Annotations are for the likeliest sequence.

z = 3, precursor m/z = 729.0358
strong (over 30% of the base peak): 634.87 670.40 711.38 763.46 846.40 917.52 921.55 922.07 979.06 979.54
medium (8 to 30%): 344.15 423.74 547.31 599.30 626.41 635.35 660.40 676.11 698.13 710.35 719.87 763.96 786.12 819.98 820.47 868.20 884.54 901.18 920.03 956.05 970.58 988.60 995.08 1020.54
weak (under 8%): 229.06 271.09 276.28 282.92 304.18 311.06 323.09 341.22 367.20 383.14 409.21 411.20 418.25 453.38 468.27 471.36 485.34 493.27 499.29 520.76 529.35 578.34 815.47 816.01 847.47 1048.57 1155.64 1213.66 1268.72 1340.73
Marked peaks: 229.06 b2, 276.28 y2, 344.15 b3, 418.25 y4, 423.74 y7^2, 529.35 y5-18, 547.31 y5, 599.30 b10^2, 634.87 b11^2, 660.40 y6, 670.40 b12^2, 763.46 b13^2, 815.47 y14^2, 819.98 b14^2, 846.40 y7, 847.47 y7+i, 884.54 b15^2, 917.52 y8, 920.03 b16^2, 921.55 y16^2, 979.06 y17^2, 988.60 y9, 1268.72 b11
Top hit: DLDPDPFRQLAAWLEAAEK
Certainty: very strong
PTMs: none | Formula: C99H149N25O31 | Mass error: +0.2 ppm | Share of listed intensity explained: 54% | Backbone bonds with an ion: 11 of 18 | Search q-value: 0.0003 | Precursor neutral mass: 2184.086 Da | Stretches of unproven order: D1-L2, P4-D5, P6-L10, E18-K19

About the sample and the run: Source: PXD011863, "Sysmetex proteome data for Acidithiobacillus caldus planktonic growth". organism=Acidithiobacillus caldus. Sample details: material: planktonic cells. Protease used: trypsin. The peptides were measured on LTQ Orbitrap Elite. Fragment tolerance: 0.5 m/z.